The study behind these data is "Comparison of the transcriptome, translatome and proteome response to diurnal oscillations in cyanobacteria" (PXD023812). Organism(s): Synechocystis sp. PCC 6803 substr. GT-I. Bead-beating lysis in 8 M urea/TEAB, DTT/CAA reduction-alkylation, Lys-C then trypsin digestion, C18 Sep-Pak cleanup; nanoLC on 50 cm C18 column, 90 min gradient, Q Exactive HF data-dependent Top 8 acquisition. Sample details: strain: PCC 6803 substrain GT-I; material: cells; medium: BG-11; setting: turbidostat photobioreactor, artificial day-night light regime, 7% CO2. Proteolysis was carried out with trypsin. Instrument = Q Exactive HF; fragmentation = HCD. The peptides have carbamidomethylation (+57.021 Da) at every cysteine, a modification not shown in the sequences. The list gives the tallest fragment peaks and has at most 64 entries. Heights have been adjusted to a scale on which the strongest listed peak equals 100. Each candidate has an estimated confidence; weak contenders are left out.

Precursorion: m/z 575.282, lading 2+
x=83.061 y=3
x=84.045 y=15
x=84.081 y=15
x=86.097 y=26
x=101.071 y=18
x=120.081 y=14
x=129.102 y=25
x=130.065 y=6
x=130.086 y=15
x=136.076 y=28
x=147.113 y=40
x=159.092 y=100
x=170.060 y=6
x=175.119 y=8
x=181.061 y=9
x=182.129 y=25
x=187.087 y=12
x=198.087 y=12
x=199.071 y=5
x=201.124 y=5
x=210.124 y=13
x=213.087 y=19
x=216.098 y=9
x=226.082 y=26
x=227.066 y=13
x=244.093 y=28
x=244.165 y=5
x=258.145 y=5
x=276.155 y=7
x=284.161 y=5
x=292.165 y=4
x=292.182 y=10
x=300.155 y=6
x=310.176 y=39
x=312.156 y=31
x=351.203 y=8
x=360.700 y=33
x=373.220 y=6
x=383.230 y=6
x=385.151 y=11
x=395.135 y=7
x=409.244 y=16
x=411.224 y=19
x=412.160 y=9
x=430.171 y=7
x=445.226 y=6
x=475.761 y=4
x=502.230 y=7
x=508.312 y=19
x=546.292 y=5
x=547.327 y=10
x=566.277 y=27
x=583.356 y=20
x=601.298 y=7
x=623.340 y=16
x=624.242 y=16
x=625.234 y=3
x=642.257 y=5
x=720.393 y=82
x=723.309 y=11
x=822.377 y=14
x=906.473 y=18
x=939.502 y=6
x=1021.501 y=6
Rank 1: QDWPDVVYK [99%]
Modified residues: none | Backbone bonds with an ion: 8 of 8 | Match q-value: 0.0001 | Observed mass: 1148.549 Da
Identified fragments:
84.045: imm(Q-NH3)
84.081: imm(K-NH3)
101.071: a1
129.102: y1-H2O
130.086: y1-NH3
136.076: imm(Y)
147.113: y1
159.092: imm(W)
213.087: internal PD
216.098: a2
226.082: b2-H2O
227.066: b2-NH3
244.093: b2
292.165: y2-H2O
310.176: y2
312.156: internal PDV
360.700: y6²⁺
409.244: y3
411.224: internal PDVV
412.160: b3-H2O
430.171: b3
445.226: y7-NH3²⁺
508.312: y4
566.277: precursor-H2O²⁺
623.340: y5
624.242: b5-H2O
642.257: b5
720.393: y6
723.309: b6-H2O
822.377: b7-H2O
906.473: y7
1021.501: y8